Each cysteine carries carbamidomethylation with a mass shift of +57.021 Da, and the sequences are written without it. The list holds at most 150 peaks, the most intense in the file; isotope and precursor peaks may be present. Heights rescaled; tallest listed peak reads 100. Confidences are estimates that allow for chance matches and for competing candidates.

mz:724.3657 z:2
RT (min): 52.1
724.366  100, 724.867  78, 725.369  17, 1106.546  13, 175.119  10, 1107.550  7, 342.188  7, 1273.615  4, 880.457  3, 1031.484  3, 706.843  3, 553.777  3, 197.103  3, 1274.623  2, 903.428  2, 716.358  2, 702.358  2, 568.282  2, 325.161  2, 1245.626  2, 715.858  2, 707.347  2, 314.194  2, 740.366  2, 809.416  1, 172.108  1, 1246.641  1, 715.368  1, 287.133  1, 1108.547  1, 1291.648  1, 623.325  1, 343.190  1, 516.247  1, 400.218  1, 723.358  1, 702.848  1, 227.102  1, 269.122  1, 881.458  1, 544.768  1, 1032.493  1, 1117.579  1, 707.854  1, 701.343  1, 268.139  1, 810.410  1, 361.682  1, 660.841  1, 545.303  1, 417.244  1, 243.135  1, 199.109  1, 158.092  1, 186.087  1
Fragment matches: [(175.12, "y1"), (417.24, "y3"), (545.30, "y4"), (809.42, "y6"), (880.46, "y7"), (1106.55, "y9"), (553.78, "y9^2"), (186.09, "b3"), (342.19, "b4"), (568.28, "b6"), (740.37, "b8"), (903.43, "b9"), (1031.48, "b10"), (516.25, "b10^2"), (1273.62, "b12"), (287.13, "y2-NH3"), (400.22, "y3-NH3"), (544.77, "y9-H2O^2"), (1245.63, "y10-NH3"), (325.16, "b4-NH3"), (361.68, "b8-H2O^2"), (158.09, "a3"), (314.19, "a4"), (715.37, "precursor-H2O^2"), (715.86, "precursor-NH3^2"), (724.37, "precursor^2"), (199.11, "internal-PE-CO"), (227.10, "internal-PE"), (243.14, "internal-LE"), (343.19, "b4 13C"), (716.36, "precursor-NH3^2 13C"), (724.87, "precursor^2 13C"), (725.37, "precursor^2 13C2"), (881.46, "y7 13C"), (1032.49, "b10 13C"), (1107.55, "y9 13C"), (1108.55, "y9 13C2"), (1274.62, "b12 13C")]
Match: GAGRPEATYQLER
P(correct): 0.99
Runners-up: none close
Modified residues: none
Calculated monoisotopic mass: 1446.7215 Da
Error: -3.2 ppm
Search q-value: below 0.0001
From protein: Carbon monoxide dehydrogenase, large subunit (coxL-1, Q5LT95)
Position in protein: 373-385
Protein's organism: Ruegeria pomeroyi
Precursor neutral mass: 1446.717 Da
Order not shown by the fragments: G1-G3, P5-E6, L11-E12

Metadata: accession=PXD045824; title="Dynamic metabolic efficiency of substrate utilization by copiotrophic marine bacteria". Species listed for the study: Alteromonas macleodii and Ruegeria pomeroyi DSS-3. The protease used was trypsin. Acquisition was done on Orbitrap Fusion.